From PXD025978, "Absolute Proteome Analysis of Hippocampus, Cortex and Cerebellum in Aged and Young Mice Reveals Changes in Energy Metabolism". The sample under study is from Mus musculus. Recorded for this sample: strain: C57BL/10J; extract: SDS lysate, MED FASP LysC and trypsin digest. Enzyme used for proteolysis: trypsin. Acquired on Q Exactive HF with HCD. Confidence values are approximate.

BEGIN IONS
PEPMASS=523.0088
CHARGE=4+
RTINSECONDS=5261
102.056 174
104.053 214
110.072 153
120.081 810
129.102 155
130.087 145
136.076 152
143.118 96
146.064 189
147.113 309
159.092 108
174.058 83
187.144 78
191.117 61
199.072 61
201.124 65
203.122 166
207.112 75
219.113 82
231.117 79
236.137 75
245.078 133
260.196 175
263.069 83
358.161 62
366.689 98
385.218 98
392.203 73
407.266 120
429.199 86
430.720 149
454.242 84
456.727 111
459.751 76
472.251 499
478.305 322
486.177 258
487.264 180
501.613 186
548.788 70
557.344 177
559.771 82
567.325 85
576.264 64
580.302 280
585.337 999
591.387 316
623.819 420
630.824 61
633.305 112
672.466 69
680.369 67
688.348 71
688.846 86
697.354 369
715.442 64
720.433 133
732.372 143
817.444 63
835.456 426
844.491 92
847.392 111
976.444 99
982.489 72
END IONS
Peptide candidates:
- HSM(ox)NPFCEIAVEEAVRLK [90%]
Mods: oxidation on M3
Chemical formula: C90H145N25O28S2
Monoisotopic mass: 2088.0132 Da
Explained intensity: 26%
Cleavages seen: 6 of 17
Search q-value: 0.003
Order taken from the database: H1-N4, P5-F6, C7-V11, E13-R16
Explained peaks: 102.056 [immonium E]; 104.053 [immonium M]; 110.072 [immonium H]; 120.081 [immonium F]; 129.102 [y1-H2O]; 130.087 [y1-NH3]; 147.113 [y1]; 260.196 [y2]; 358.161 [internal VEE]; 429.199 [internal AVEE]; 486.177 [b4]; 680.369 [y12(2+)]; 715.442 [y6]; 844.491 [y7]